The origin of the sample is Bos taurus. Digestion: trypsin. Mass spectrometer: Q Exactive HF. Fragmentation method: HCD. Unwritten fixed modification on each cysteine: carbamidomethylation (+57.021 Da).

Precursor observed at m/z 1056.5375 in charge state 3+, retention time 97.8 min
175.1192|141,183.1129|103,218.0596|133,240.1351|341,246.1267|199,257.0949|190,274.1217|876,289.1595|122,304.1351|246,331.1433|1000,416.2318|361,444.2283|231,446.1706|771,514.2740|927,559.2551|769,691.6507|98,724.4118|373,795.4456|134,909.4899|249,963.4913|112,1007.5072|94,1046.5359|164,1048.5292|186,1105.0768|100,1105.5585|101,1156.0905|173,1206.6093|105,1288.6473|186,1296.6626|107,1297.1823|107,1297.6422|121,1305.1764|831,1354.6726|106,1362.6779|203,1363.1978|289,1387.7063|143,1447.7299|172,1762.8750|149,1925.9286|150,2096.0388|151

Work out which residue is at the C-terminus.
R, that is, arginine.

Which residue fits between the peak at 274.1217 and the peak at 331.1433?
Peak-to-peak difference 57.0216; matches glycine (G), residue mass 57.0215.

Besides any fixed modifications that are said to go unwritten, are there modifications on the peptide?
None to report.

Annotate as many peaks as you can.
mz,ion
175.12,y1
289.16,y3
514.27,y5
724.41,y7
795.45,y8
909.49,y9
1046.54,y10
1288.65,y12
1387.71,y13
1762.88,y16
1925.93,y17
963.49,y17^2+
2096.04,y19
1048.53,y19^2+
1105.08,y20^2+
1305.18,y24^2+
1362.68,y25^2+
1447.73,y27^2+
274.12,b2
331.14,b3
444.23,b4
559.26,b5
1296.66,y24-17^2+
246.13,a2
416.23,a4
218.06,internal CG
446.17,internal CGLD

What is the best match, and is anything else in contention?
ICGLDPTTTLGIYFEVVNQHNAPIPQGGR (confidence 0.99)

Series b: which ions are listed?
b2, b3, b4 and b5.

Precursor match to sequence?
The mass error is +1.2 ppm, as the calculated m/z is 1056.5363.

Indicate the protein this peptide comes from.
Protein transport protein Sec23B (SEC23B, Q3SZN2), residues 450 to 478.

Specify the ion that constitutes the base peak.
The annotation at m/z 331.1433 is b3, which stands for the first 3 residues (ICG), charge 1+.